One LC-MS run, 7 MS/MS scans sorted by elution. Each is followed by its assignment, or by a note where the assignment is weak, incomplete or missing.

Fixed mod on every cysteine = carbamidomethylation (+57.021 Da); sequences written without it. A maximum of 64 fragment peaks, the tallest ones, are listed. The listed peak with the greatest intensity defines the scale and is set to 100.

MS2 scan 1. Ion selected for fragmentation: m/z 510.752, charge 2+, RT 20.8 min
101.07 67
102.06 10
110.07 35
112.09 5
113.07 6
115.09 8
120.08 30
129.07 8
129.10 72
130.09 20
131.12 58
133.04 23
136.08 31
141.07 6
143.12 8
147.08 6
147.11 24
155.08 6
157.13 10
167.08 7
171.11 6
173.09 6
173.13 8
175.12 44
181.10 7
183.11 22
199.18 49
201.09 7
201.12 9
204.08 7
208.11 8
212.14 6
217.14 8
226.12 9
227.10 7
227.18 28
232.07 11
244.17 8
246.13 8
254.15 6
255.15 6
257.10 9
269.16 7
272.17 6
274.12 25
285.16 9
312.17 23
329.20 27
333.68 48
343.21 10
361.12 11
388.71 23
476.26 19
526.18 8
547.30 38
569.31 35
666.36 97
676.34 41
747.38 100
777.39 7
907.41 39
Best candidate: ICAEAFPGR (high)
Calculated mass: 1019.4859 Da
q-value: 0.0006
Species: Homo sapiens
Annotated peaks: y7 at 747.38; y1 at 175.12; y6 at 676.34; y8 at 907.41; y5 at 547.30; immonium F at 120.08; y3 at 329.20; b2 at 274.12; immonium C(cam) at 133.04; y3-NH3 at 312.17; y4 at 476.26; internal-CAE at 361.12; immonium E at 102.06; a2 at 246.13; immonium R-NH3 at 112.09

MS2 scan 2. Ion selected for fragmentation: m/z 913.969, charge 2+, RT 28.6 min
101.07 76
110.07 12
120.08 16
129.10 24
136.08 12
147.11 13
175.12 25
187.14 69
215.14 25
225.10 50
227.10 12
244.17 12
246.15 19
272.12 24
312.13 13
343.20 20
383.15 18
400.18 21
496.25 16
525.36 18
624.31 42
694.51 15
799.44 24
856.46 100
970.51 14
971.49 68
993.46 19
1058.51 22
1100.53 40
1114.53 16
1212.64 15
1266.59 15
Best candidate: unidentified

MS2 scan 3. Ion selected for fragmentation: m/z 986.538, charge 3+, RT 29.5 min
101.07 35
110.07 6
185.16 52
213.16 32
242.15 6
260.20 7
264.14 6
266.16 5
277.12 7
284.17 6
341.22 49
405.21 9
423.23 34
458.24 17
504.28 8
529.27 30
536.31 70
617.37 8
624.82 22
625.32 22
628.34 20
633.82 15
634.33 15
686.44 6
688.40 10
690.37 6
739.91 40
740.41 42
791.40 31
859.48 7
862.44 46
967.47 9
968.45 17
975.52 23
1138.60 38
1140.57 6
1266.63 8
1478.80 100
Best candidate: not identified

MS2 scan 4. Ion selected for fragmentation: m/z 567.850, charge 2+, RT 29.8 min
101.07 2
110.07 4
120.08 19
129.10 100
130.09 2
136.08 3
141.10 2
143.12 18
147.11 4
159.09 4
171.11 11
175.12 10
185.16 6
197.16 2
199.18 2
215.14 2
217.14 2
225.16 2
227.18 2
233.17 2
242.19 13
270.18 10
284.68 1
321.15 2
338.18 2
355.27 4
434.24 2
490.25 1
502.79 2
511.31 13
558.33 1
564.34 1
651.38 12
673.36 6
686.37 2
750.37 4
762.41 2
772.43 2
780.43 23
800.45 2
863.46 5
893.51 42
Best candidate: IKIESLLYR (high)
Calculated mass: 1133.6808 Da
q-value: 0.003
Species: Homo sapiens
Annotated peaks: y7 at 893.51; y6 at 780.43; b2 at 242.19; y8^2+ at 511.31; y5 at 651.38; y1 at 175.12; b3 at 355.27; immonium Y at 136.08; y6-H2O at 762.41; y2-NH3 at 321.15; y8-NH3^2+ at 502.79; b2-NH3 at 225.16; y2 at 338.18; y3-NH3 at 434.24
Probably co-isolated: GIVILM[Oxidation]VDEK, 2+, precursor 566.82. Ions: y1 at 147.11; b2 at 171.11; b3 at 270.18; y4 at 490.25; y6 at 750.37; y7 at 863.46

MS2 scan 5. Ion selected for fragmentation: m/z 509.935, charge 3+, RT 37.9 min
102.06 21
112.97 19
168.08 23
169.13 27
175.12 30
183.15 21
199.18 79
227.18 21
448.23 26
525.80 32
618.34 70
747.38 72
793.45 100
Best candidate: ESPVSAPLEGLICR (fairly high)
Calculated mass: 1526.7763 Da
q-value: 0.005
Species: Homo sapiens
Annotated peaks: internal-LI-CO at 199.18; y6 at 747.38; y5 at 618.34; y1 at 175.12; y3 at 448.23; y2^2+ at 168.08; a1 at 102.06; internal-LI at 227.18

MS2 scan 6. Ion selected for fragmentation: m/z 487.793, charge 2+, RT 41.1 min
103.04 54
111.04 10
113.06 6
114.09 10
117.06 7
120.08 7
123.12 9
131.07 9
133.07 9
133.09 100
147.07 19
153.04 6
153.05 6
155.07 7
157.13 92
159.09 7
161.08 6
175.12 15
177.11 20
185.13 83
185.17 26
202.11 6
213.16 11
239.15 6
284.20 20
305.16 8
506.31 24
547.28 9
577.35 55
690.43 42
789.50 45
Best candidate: unknown
Seems to contain ions of: AIVLAAIFR, 2+, precursor 487.31. Ions: y1 at 175.12; b2 at 185.13; b3 at 284.20; y4 at 506.31; y5 at 577.35; y6 at 690.43; y7 at 789.50

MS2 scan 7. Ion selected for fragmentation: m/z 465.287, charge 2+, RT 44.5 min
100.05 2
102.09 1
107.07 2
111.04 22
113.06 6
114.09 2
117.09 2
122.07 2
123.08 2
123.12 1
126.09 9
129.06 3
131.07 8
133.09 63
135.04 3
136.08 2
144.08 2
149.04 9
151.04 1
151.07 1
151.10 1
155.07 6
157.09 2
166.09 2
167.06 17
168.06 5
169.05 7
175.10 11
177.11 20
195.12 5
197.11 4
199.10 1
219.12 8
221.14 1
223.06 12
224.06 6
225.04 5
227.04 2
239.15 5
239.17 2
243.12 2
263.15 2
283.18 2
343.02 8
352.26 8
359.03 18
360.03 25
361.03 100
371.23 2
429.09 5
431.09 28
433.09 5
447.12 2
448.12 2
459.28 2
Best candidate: unknown

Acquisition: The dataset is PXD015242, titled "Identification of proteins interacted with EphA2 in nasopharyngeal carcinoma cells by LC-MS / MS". The sample was prepared from Homo sapiens. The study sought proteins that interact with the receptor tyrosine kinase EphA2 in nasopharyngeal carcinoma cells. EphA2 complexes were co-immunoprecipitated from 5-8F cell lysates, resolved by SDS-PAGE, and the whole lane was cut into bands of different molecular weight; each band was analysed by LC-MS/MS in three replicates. Recorded for this sample: strain: 5-8F nasopharyngeal carcinoma cell line; material: cell lysate; health: nasopharyngeal carcinoma; extract: anti-EphA2 co-immunoprecipitate, SDS-PAGE in-gel tryptic digest. Proteolysis was carried out with trypsin. For these measurements the instrument was Q Exactive and fragmentation was done by HCD.